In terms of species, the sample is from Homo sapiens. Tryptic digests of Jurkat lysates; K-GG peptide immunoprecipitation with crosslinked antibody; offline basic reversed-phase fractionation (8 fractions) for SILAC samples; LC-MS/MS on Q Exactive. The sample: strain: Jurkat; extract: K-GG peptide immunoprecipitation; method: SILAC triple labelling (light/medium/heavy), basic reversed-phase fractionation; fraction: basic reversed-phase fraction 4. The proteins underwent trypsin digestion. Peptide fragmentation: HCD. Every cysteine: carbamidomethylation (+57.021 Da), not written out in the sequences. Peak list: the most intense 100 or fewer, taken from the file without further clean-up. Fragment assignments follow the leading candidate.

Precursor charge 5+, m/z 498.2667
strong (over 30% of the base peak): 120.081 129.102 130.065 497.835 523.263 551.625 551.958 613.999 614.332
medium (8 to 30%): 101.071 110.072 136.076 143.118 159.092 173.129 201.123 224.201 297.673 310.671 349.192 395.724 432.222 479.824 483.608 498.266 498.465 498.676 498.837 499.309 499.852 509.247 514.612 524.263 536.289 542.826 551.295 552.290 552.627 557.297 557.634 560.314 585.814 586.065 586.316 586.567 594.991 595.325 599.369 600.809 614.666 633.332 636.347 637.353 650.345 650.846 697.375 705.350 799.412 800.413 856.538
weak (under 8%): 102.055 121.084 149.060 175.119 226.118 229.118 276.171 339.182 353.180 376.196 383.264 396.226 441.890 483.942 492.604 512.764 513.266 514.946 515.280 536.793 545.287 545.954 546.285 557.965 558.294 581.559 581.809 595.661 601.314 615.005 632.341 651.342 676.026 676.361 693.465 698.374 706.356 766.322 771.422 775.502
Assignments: 175.119 y(1), 432.222 y(3), 560.314 y(4), 697.375 y(5), 349.192 y(5)++, 536.289 y(8)++, 600.809 y(9)++, 650.345 y(10)++, 514.612 y(12)+++, 557.297 y(13)+++, 594.991 y(14)+++, 613.999 y(15)+++, 676.026 y(16)+++, 276.171 b(2), 705.350 b(5), 353.180 b(5)++, 585.814 b(9)-H2O++, 498.266 precursor^5, 523.263 internal-HKQE, 101.071 imm(Q), 102.055 imm(E), 110.072 imm(H), 120.081 imm(F), 159.092 imm(W), 121.084 imm(F) isotope, 498.465 precursor^5 isotope, 514.946 y(12)+++ isotope, 515.280 y(12)+++ 2nd isotope, 524.263 internal-HKQE isotope, 536.793 y(8)++ isotope, 557.634 y(13)+++ isotope, 557.965 y(13)+++ 2nd isotope, 586.316 b(9)-H2O++ isotope, 595.325 y(14)+++ isotope, 595.661 y(14)+++ 2nd isotope, 601.314 y(9)++ isotope, 614.332 y(15)+++ isotope, 614.666 y(15)+++ 2nd isotope, 615.005 y(15)+++ 3rd isotope, 650.846 y(10)++ isotope, 651.342 y(10)++ 2nd isotope, 676.361 y(16)+++ isotope, 698.374 y(5) isotope, 706.356 b(5) isotope
Sequence: FKWWGLQNKVENFIHKQER, probability 99%
Modifications: none
Chemical formula: C117H171N33O28
Calculated mass: 2486.2971 Da
Mass error: -0.0 ppm
Species: Homo sapiens
Order not shown by the fragments: F1-K2, N8-K9, N12-I14, Q17-E18